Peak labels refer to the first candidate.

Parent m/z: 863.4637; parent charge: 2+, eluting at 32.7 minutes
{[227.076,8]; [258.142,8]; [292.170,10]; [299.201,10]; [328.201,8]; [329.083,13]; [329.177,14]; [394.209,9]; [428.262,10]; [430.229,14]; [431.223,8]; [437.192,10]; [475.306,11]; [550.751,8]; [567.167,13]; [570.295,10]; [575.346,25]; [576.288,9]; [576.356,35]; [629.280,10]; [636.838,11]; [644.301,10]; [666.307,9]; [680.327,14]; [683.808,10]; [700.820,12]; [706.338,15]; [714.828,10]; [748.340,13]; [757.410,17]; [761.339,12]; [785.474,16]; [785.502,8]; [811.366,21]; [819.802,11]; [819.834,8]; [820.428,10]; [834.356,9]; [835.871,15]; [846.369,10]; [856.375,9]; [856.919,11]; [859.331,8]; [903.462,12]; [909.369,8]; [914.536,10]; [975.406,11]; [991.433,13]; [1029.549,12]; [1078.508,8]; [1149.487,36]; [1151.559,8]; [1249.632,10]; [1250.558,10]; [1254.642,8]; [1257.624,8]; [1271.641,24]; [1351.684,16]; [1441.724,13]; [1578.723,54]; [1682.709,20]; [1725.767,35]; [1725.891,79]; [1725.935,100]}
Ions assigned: 570.295 = y10-H2O++; 575.346 = y5; 680.327 = b7-NH3; 785.474 = y7; 914.536 = y8; 1029.549 = y9; 1151.559 = b11; 1254.642 = y11-NH3; 1271.641 = y11; 1351.684 = b13; 1725.891 = prec
Putative peptide: AAALQNQDEPITVSIR [likely]

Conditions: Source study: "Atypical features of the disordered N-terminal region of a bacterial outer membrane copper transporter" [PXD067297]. The sample originates from Caulobacter vibrioides NA1000. The sample: strain: NA1000; medium: PYE. Protein digestion was performed with trypsin. Analysis was carried out on timsTOF Pro.